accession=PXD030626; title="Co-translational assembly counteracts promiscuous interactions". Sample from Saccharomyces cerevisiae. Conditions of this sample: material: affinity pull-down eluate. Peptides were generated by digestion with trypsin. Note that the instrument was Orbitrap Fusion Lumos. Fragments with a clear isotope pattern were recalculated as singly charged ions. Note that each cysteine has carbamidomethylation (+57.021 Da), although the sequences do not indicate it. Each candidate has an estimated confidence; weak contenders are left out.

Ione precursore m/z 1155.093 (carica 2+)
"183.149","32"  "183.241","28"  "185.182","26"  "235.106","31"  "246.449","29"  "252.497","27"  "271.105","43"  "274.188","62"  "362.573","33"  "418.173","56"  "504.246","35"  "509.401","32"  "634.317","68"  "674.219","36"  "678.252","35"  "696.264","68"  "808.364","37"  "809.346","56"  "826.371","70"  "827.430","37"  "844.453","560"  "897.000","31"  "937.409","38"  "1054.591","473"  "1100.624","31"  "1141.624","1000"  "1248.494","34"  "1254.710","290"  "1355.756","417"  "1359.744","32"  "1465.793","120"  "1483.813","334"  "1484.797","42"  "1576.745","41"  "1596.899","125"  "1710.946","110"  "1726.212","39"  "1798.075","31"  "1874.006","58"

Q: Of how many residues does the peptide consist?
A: A total of 21 residues.

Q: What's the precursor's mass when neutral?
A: 2308.171 Da, obtained as 2 × (m/z − 1.00728).

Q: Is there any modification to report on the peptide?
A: Nope.

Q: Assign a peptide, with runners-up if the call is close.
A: SNSFYNLQTISPIPISGSEVR (confident)

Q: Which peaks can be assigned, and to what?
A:
235.106,internal-SF
271.105,b(3)-H2O
274.188,y(2)
418.173,b(4)-H2O
634.317,y(6)
696.264,b(6)-NH3
808.364,b(7)-H2O
809.346,b(7)-NH3
826.371,b(7)
827.430,y(8)-NH3
844.453,y(8)
937.409,b(8)-NH3
1054.591,y(10)
1141.624,y(11)
1254.710,y(12)
1355.756,y(13)
1465.793,y(14)-H2O
1483.813,y(14)
1596.899,y(15)
1710.946,y(16)
1874.006,y(17)

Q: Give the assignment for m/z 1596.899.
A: The annotation at m/z 1596.899 is y(15), which stands for the last 15 residues (LQTISPIPISGSEVR), charge 1+.

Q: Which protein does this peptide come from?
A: Protein MLF3 (MLF3, P32047), residues 46 to 66.

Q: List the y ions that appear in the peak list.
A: y2, y6, y8, y10, y11, y12, y13, y14, y15, y16 and y17.

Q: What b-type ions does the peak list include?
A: b7.